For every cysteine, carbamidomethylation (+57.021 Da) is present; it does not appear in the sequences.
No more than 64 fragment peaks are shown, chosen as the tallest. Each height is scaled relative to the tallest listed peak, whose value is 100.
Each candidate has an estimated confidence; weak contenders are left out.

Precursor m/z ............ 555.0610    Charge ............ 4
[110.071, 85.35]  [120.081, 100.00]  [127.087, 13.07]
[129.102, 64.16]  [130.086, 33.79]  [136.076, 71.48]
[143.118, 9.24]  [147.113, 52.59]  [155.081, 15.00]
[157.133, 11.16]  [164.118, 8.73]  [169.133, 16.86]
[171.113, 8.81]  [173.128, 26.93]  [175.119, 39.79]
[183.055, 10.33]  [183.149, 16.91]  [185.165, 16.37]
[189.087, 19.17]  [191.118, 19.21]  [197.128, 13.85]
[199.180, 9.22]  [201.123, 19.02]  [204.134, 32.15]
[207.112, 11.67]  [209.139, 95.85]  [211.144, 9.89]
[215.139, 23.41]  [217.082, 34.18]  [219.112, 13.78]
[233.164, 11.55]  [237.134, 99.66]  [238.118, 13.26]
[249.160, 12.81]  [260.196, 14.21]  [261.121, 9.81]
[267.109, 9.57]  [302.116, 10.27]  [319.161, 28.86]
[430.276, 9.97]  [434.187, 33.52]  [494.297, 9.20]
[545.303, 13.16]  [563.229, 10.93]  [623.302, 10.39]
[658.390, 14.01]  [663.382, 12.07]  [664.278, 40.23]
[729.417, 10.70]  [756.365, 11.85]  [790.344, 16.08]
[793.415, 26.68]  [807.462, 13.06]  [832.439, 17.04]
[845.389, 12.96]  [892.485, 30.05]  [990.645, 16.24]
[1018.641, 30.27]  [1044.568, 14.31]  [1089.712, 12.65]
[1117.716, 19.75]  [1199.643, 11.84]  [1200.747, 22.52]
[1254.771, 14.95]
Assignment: HVPTLAVLRPGIVTVTEN[Deamidated]DGK [0.90]
Mods: deamidation on N18
Molecular formula: C98H165N27O31
Error: -0.7 ppm
Organism: Spodoptera frugiperda
Identified fragments: 147.113 = y1, 204.134 = y2, 319.161 = y3, 434.187 = y4, 563.229 = y5, 664.278 = y6, 237.134 = b2, 1254.771 = b12, 129.102 = y1-H2O, 130.086 = y1-NH3, 209.139 = a2, 110.071 = H immonium

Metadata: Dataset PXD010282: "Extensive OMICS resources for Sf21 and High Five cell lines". The study covers Spodoptera frugiperda and Trichoplusia ni. The sample: strain: Sf21; material: cells; extract: tryptic peptides, high pH reversed-phase prefractionated; method: MaxQuant Andromeda peak list, HCD FTMS. Protease for the digest: trypsin. Fragments with a clear isotope pattern were recalculated as singly charged ions.